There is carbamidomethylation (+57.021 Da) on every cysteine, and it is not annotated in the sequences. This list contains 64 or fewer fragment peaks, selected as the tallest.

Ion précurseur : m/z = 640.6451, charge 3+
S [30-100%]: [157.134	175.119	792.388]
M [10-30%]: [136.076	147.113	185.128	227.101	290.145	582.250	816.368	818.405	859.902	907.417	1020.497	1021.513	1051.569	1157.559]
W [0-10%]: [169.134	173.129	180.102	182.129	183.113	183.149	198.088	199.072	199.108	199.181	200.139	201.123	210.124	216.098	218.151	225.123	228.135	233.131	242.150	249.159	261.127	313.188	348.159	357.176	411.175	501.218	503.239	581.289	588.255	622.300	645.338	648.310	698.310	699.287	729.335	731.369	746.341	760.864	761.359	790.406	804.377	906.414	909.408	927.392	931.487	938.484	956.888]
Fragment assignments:
792.388 y6
157.134 a2
175.119 y1
907.417 y7
1020.497 y8
185.128 b2
582.250 y4
1157.559 y9
290.145 y2
136.076 imm Y
227.101 PE internal
804.377 y13++
761.359 y12++ M+1
313.188 b3
198.088 QS-H2O internal
503.239 HHID internal
729.335 PEHHID internal
216.098 QS internal
199.108 PE-CO internal
760.864 y12++
746.341 b7-NH3
501.218 PEHH internal
242.150 LQ internal
Top hit: ALQSPEHHIDPIYEDR 99%
Molecular formula: C84H126N24O28; Calculated mass: 1918.9173 Da; Precursor mass error: -2.0 ppm; Explained intensity: 60%; Bonds covered: 10 of 15; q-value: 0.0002; Taxon: Mus musculus; Precursor neutral mass: 1918.913 Da

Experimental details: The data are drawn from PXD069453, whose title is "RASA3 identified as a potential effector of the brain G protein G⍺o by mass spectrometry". The sample was taken from Mus musculus. Sample details: material: whole brain lysate immunoprecipitate; treatment: control IgG IP; extract: gel plug in-gel tryptic digest. Digest: trypsin. Recorded with HCD fragmentation (instrument: Q Exactive Plus).